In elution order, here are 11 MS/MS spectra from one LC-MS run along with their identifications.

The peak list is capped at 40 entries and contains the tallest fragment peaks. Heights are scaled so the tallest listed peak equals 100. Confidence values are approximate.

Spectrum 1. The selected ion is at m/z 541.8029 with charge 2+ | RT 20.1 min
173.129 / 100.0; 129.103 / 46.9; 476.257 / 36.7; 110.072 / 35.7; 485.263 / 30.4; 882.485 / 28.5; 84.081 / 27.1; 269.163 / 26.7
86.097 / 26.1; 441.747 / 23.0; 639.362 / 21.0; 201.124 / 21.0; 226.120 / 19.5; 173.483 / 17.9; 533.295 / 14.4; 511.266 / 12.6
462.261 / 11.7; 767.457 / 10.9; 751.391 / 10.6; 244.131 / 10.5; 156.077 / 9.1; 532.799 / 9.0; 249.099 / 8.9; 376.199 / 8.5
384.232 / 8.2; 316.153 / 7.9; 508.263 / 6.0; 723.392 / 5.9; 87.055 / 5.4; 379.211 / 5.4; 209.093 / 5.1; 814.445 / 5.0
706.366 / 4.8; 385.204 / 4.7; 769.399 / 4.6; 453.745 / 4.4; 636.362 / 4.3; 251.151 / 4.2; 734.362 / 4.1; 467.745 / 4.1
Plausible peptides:
1) SLDKKNQHL (prob. 99%)
Chemical formula: C46H79N15O15 | Mass error: +3.0 ppm
Fragment matches: 269.16 (y2 +HL) | 511.27 (y4 +NQ) | 639.36 (y5 +K) | 767.46 (y6 +K) | 384.23 (y6^2) | 882.49 (y7 +D) | 441.75 (y7^2) | 201.12 (b2 +SL) | 316.15 (b3 +D) | 814.45 (b7) | 476.26 (b8^2 +H) | 251.15 (y2-18) | 379.21 (y3-18) | 467.75 (b8-17^2) | 173.13 (a2) | 532.80 (parent-18^2) | 533.30 (parent-17^2) | 244.13 (internal DK) | 508.26 (internal KNQH) | 84.08 (immonium K-17) | 86.10 (immonium L/I) | 87.06 (immonium N) | 110.07 (immonium H)

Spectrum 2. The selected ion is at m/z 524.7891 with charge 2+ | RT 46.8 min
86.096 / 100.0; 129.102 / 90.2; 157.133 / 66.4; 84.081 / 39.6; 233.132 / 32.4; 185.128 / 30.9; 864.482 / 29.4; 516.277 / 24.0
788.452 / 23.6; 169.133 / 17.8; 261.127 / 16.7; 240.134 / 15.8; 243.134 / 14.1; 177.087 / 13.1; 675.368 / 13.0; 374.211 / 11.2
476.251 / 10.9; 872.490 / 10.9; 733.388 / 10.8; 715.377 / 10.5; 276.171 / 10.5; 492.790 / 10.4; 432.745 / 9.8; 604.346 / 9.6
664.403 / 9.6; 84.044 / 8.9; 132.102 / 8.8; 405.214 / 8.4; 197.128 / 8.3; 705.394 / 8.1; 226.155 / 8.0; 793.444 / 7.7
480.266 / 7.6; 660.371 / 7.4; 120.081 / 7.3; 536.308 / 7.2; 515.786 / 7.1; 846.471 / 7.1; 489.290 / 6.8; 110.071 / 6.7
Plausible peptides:
1) M[+15.9949]LLEKIQSA (prob. 99%)
Chemical formula: C45H81N11O15S | Mass error: +0.2 ppm
Fragment matches: 177.09 (y2 +SA) | 675.37 (y6) | 788.45 (y7 +L) | 261.13 (b2 +M[+15.9949]L) | 374.21 (b3 +L) | 872.49 (b7) | 480.27 (b8^2 +S) | 197.13 (b2-64) | 233.13 (a2) | 492.79 (parent-64^2) | 515.79 (parent-18^2) | 516.28 (parent-17^2) | 84.04 (immonium E-18) | 84.08 (immonium K-17) | 86.10 (immonium L/I)
Probably mixed in: ALAEKFKEL, 2+, precursor 524.81. Ions: 132.10 (y1) | 185.13 (b2) | 536.31 (y4) | 660.37 (b6) | 664.40 (y5) | 793.44 (y6) | 864.48 (y7)

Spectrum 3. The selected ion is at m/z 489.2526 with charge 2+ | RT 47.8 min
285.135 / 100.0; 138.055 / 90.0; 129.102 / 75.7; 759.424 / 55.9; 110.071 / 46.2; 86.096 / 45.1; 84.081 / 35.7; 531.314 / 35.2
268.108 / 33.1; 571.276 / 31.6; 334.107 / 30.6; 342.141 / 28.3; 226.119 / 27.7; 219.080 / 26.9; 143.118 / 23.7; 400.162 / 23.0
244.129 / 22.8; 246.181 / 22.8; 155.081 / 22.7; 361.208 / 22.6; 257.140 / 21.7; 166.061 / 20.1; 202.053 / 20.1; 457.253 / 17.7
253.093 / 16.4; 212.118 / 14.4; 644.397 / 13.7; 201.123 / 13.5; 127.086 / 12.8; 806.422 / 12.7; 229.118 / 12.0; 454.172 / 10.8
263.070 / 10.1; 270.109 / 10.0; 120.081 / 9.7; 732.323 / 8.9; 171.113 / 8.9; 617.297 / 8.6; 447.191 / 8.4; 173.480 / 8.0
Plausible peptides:
1) AM[+15.9949]DLGIDKV (prob. 99%)
Chemical formula: C41H72N10O15S | Mass error: +0.7 ppm
Fragment matches: 246.18 (y2 +KV) | 361.21 (y3 +D) | 531.31 (y5 +GI) | 644.40 (y6 +L) | 759.42 (y7 +D) | 219.08 (b2 +AM[+15.9949]) | 334.11 (b3 +D) | 447.19 (b4 +L) | 617.30 (b6 +GI) | 732.32 (b7 +D) | 155.08 (b2-64) | 270.11 (b3-64) | 457.25 (parent-64^2) | 84.08 (immonium K-17) | 86.10 (immonium L/I)

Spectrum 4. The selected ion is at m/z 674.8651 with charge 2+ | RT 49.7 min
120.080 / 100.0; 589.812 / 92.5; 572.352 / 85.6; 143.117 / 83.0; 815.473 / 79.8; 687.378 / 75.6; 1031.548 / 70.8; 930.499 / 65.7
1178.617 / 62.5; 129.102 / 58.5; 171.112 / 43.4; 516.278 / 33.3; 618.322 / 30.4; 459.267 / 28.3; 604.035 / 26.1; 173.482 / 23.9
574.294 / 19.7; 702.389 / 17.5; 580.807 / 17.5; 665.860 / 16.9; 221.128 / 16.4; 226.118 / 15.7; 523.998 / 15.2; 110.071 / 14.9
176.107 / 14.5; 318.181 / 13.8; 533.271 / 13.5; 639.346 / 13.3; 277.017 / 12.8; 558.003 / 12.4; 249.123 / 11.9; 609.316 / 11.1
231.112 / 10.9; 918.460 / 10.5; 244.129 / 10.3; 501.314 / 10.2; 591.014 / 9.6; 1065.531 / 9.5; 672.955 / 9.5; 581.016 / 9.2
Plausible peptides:
1) AVFTDKDANVRL (prob. 99%)
Chemical formula: C59H97N17O19 | Mass error: +0.7 ppm
Fragment matches: 501.31 (y4) | 572.35 (y5 +A) | 687.38 (y6 +D) | 815.47 (y7 +K) | 930.50 (y8 +D) | 1031.55 (y9 +T) | 516.28 (y9^2) | 1178.62 (y10 +F) | 589.81 (y10^2) | 639.35 (y11^2 +V) | 171.11 (b2 +AV) | 318.18 (b3 +F) | 609.32 (b11^2) | 580.81 (y10-18^2) | 143.12 (a2) | 665.86 (parent-18^2) | 221.13 (internal FT-28) | 231.11 (internal FT-18) | 244.13 (internal DK) | 249.12 (internal FT) | 120.08 (immonium F)

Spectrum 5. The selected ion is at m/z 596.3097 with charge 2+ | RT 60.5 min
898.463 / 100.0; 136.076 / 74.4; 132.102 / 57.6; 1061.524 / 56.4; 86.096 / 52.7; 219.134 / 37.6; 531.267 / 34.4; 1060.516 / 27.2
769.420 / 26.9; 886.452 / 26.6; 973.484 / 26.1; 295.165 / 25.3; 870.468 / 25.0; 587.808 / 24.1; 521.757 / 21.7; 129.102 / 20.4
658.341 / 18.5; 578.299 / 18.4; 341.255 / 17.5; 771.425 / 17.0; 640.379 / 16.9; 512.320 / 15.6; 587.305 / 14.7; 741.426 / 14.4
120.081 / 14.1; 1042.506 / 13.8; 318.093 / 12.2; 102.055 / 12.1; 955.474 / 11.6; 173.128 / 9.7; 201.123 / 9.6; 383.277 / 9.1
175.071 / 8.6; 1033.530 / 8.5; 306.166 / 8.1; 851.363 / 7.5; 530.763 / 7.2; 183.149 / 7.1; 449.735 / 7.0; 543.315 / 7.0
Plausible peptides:
1) KLVSDDLDSSL (prob. 99%)
Chemical formula: C50H86N12O21 | Mass error: +1.5 ppm
Fragment matches: 132.10 (y1 +L) | 219.13 (y2 +S) | 306.17 (y3 +S) | 851.36 (y8) | 341.26 (b3 +KLV) | 543.32 (b5 +SD) | 658.34 (b6 +D) | 771.43 (b7 +L) | 886.45 (b8 +D) | 973.48 (b9 +S) | 1060.52 (b10 +S) | 530.76 (b10^2) | 201.12 (y2-18) | 955.47 (b9-18) | 1042.51 (b10-18) | 521.76 (b10-18^2) | 587.31 (parent-18^2) | 175.07 (internal SS) | 318.09 (internal SDD) | 86.10 (immonium L/I)

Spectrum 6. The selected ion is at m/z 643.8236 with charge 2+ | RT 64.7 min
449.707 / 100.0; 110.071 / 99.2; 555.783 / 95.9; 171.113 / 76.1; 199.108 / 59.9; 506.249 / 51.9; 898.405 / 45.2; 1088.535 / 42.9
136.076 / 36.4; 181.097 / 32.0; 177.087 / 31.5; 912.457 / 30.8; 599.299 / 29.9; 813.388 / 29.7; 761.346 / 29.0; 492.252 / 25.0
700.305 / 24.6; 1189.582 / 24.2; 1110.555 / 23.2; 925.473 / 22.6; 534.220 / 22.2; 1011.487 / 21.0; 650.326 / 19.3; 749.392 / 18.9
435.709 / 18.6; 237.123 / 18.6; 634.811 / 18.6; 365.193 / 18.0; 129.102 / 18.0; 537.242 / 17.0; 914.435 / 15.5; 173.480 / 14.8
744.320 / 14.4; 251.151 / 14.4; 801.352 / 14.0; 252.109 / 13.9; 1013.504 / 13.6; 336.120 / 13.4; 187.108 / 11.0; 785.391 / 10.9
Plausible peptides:
1) PTYGDLNHLVSA (prob. 99%)
Chemical formula: C57H87N15O19 | Mass error: +1.8 ppm
Fragment matches: 177.09 (y2 +SA) | 925.47 (y9) | 1088.54 (y10 +Y) | 1189.58 (y11 +T) | 199.11 (b2 +PT) | 534.22 (b5 +YGD) | 761.35 (b7 +LN) | 898.41 (b8 +H) | 449.71 (b8^2) | 1011.49 (b9 +L) | 506.25 (b9^2) | 1110.56 (b10 +V) | 555.78 (b10^2) | 599.30 (b11^2 +S) | 181.10 (b2-18) | 744.32 (b7-17) | 171.11 (a2) | 634.81 (parent-18^2) | 187.11 (internal VS) | 251.15 (internal HL) | 252.11 (internal NH) | 336.12 (internal YGD) | 365.19 (internal LNH) | 110.07 (immonium H) | 136.08 (immonium Y)

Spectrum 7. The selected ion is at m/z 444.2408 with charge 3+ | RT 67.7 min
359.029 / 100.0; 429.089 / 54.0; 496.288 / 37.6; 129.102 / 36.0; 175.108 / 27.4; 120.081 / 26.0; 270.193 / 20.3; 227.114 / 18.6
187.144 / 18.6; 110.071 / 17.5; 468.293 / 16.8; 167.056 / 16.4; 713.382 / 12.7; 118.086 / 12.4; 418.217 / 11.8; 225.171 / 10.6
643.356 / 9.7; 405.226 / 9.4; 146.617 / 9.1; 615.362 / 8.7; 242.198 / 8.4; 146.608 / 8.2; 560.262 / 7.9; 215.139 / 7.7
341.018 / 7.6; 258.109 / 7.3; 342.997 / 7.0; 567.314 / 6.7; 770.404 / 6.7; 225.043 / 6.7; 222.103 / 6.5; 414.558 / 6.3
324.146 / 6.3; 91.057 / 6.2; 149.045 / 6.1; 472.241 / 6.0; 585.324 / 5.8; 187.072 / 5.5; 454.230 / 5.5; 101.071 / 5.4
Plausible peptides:
1) RLPEFKFWHA (prob. 99%)
Chemical formula: C66H91N17O13 | Mass error: +1.8 ppm
Fragment matches: 227.11 (y2 +HA) | 560.26 (y4 +FW) | 418.22 (y6^2 +FK) | 270.19 (b2 +RL) | 496.29 (b4 +PE) | 643.36 (b5 +F) | 242.20 (a2) | 468.29 (a4) | 615.36 (a5) | 110.07 (immonium H) | 120.08 (immonium F)

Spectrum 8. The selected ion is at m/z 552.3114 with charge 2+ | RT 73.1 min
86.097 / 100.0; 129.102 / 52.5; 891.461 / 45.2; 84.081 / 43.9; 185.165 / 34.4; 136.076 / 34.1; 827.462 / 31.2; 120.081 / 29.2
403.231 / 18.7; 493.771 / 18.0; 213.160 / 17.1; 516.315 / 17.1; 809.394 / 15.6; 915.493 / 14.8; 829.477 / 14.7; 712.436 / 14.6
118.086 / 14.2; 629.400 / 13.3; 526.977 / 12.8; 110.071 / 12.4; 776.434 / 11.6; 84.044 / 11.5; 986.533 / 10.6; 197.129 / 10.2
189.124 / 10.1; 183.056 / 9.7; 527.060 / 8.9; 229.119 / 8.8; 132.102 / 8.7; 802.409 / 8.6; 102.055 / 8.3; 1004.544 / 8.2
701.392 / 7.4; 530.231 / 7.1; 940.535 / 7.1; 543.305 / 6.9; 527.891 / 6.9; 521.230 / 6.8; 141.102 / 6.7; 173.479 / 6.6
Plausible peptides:
1) VLDM[+15.9949]LIREV (prob. 99%)
Chemical formula: C48H86N12O15S | Mass error: +2.4 ppm
Fragment matches: 118.09 (y1 +V) | 403.23 (y3 +RE) | 516.32 (y4 +I) | 629.40 (y5 +L) | 776.43 (y6 +M[+15.9949]) | 891.46 (y7 +D) | 1004.54 (y8 +L) | 213.16 (b2 +VL) | 701.39 (b6) | 986.53 (b8 +RE) | 493.77 (b8^2) | 229.12 (y2-18) | 712.44 (y6-64) | 827.46 (y7-64) | 185.17 (a2) | 543.31 (parent-18^2) | 84.04 (immonium E-18) | 86.10 (immonium L/I) | 102.06 (immonium E)

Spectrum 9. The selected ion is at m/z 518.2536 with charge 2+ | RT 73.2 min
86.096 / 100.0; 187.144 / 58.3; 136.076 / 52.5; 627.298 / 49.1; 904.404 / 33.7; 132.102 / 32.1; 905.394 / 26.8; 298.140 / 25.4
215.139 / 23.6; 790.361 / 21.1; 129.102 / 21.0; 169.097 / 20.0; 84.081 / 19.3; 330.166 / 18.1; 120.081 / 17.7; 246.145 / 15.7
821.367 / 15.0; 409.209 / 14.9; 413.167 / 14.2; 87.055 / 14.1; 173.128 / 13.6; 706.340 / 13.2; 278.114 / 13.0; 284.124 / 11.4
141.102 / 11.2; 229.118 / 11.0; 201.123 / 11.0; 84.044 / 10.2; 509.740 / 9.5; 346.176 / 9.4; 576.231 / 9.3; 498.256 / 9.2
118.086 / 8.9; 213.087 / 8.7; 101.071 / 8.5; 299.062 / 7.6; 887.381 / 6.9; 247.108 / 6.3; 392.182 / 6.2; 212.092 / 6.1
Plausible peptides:
1) TLDPAEYNI (prob. 99%)
Chemical formula: C46H70N10O17 | Mass error: +0.6 ppm
Fragment matches: 132.10 (y1 +I) | 246.15 (y2 +N) | 409.21 (y3 +Y) | 706.34 (y6 +PAE) | 821.37 (y7 +D) | 215.14 (b2 +TL) | 330.17 (b3 +D) | 498.26 (b5 +PA) | 627.30 (b6 +E) | 790.36 (b7 +Y) | 904.40 (b8 +N) | 229.12 (y2-17) | 392.18 (y3-17) | 887.38 (b8-17) | 187.14 (a2) | 509.74 (parent-17^2) | 141.10 (internal PA-28) | 169.10 (internal PA) | 213.09 (internal DP) | 278.11 (internal YN) | 284.12 (internal DPA) | 298.14 (internal PAE) | 413.17 (internal DPAE) | 84.04 (immonium E-18) | 86.10 (immonium L/I) | 87.06 (immonium N) | 136.08 (immonium Y)

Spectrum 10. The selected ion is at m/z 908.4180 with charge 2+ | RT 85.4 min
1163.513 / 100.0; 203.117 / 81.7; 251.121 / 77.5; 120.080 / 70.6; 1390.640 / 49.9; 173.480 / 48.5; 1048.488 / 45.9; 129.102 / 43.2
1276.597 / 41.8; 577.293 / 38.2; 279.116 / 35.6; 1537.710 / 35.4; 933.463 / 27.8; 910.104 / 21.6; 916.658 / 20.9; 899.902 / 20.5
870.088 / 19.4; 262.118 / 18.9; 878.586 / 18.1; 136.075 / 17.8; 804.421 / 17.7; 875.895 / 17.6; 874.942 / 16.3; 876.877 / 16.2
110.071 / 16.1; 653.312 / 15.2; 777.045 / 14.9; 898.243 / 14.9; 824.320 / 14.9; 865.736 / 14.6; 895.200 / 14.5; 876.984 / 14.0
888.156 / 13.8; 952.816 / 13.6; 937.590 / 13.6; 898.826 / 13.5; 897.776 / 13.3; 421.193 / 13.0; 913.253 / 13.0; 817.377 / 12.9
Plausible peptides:
1) FMFNLDDENIRTSDV (prob. 99%)
Chemical formula: C78H118N20O28S | Mass error: +3.8 ppm
Fragment matches: 421.19 (y4) | 577.29 (y5 +R) | 804.42 (y7 +NI) | 933.46 (y8 +E) | 1048.49 (y9 +D) | 1163.51 (y10 +D) | 1276.60 (y11 +L) | 1390.64 (y12 +N) | 1537.71 (y13 +F) | 279.12 (b2 +FM) | 653.31 (b5 +FNL) | 251.12 (a2) | 899.90 (parent-17^2) | 262.12 (internal FN) | 120.08 (immonium F)

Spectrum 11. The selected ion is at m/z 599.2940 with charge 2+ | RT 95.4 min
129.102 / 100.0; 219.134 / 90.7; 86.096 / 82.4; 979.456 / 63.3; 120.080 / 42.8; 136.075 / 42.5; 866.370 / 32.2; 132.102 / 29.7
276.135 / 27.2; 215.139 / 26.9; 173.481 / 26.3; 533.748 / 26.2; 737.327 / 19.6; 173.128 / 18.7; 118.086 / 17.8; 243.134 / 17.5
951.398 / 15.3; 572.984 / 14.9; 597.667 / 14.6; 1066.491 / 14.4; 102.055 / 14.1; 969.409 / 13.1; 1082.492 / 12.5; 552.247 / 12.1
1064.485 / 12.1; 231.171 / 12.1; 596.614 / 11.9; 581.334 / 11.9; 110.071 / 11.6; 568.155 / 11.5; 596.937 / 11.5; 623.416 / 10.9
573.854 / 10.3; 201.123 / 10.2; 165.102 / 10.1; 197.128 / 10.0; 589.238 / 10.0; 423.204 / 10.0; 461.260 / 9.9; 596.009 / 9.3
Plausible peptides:
1) FQFEGQEISL (prob. 99%)
Chemical formula: C55H80N12O18 | Mass error: +1.7 ppm
Fragment matches: 132.10 (y1 +L) | 219.13 (y2 +S) | 461.26 (y4 +EI) | 276.14 (b2 +FQ) | 423.20 (b3 +F) | 552.25 (b4 +E) | 737.33 (b6 +GQ) | 866.37 (b7 +E) | 979.46 (b8 +I) | 1066.49 (b9 +S) | 201.12 (y2-18) | 215.14 (internal EI-28) | 243.13 (internal EI) | 86.10 (immonium L/I) | 102.06 (immonium E) | 120.08 (immonium F)

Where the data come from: Species sampled: Homo sapiens. The peptides were analyzed without enzymatic digestion. Run on Orbitrap Fusion, fragmented with HCD.